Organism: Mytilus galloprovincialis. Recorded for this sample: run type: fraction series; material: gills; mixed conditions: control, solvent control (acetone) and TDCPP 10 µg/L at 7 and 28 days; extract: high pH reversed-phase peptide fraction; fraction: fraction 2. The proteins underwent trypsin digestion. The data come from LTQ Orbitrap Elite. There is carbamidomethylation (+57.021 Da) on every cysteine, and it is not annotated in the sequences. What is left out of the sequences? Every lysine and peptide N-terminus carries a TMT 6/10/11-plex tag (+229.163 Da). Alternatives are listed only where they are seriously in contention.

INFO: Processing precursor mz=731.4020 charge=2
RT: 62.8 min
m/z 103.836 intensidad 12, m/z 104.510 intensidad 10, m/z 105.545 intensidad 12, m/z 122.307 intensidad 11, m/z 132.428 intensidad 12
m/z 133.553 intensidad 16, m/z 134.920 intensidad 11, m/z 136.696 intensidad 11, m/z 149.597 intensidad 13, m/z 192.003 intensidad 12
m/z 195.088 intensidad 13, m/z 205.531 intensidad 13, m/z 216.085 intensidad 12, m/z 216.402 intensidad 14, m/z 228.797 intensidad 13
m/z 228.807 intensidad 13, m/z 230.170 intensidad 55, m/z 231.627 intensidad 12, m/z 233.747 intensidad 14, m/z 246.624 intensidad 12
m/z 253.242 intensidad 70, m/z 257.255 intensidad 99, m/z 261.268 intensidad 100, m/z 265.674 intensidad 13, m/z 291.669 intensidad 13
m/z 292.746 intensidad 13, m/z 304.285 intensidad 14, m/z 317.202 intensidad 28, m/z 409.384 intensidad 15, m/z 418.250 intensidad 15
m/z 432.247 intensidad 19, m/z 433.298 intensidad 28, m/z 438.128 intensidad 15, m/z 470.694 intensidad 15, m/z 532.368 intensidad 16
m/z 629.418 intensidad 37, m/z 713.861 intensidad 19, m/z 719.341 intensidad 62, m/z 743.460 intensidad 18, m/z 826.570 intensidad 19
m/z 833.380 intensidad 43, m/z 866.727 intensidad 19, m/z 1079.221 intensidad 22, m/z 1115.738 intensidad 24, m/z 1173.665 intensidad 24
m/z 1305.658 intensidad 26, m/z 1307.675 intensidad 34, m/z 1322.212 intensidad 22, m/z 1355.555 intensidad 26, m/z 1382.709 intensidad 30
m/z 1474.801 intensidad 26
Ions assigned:
ion	m/z
intact tag	230.170
b1	317.202
b2	418.250
y2	433.298
y3	532.368
y4	629.418
b5	719.341
y5	743.460
b6	833.380
Putative peptide: STGEDNPVGK
Match confidence: firm, 99%
Modified residues: only the fixed ones
Elemental formula: C56[13C]8H106N14[15N]2O22
Explained intensity: 25%
Bond coverage: 6 of 9
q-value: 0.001
Taxon: Mytilus galloprovincialis
Observed mass: 1460.789 Da